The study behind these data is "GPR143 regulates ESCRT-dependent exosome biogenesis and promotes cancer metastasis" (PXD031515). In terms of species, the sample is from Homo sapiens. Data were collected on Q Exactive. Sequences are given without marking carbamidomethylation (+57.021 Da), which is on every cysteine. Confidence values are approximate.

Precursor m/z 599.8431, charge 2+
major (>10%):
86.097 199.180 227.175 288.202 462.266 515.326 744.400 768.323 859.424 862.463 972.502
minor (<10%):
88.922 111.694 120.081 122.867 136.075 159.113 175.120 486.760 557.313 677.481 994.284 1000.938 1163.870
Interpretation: none found